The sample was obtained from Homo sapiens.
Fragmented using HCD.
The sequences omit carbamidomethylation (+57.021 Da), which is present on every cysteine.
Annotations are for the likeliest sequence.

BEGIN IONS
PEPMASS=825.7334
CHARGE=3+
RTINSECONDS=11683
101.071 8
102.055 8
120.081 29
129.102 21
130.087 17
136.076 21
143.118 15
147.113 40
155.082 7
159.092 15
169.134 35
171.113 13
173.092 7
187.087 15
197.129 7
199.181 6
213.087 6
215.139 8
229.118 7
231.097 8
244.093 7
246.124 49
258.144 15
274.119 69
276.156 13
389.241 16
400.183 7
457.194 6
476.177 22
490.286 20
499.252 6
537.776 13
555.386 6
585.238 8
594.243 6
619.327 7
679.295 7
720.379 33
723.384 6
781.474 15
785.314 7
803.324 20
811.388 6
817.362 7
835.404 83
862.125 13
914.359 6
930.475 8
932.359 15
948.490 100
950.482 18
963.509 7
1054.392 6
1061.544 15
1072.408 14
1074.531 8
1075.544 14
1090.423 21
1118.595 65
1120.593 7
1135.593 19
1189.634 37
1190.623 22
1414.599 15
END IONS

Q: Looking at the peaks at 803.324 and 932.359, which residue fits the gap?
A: A residue mass of 129.043, that of glutamate (E), matches the observed gap of 129.035.

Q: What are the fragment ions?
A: y8 (948.490), y7 (835.404), b2 (274.119), y10 (1118.595), a2 (246.124), y1 (147.113), y11 (1189.634), internal PV-CO (169.134), y6 (720.379), b4 (476.177), y1-H2O (129.102), b10 (1090.423), y4 (490.286), b7 (803.324), y1-NH3 (130.087), y3 (389.241), b14 (1414.599), internal VA-CO (143.118), imm W (159.092), b8 (932.359), y2-H2O (258.144), b10-H2O (1072.408), internal VA (171.113), y2 (276.156), y8-H2O (930.475), imm E (102.055), internal TE (231.097), internal TL (215.139), internal LD (229.118), internal PV (197.129), internal GP (155.082), y5 (619.327), b7-H2O (785.314), internal PTEE (457.194), internal DP (213.087), b8-H2O (914.359)

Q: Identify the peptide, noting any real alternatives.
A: SWSDPTEETGPVAGILDTETLEK
Assignment confidence: secure, 99%

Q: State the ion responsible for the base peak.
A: That's y8 at m/z 948.490, in other words the last 8 residues (LDTETLEK), charge 1+.

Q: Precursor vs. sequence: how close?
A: Using the theoretical m/z of 825.7306, one obtains an error of +3.4 ppm.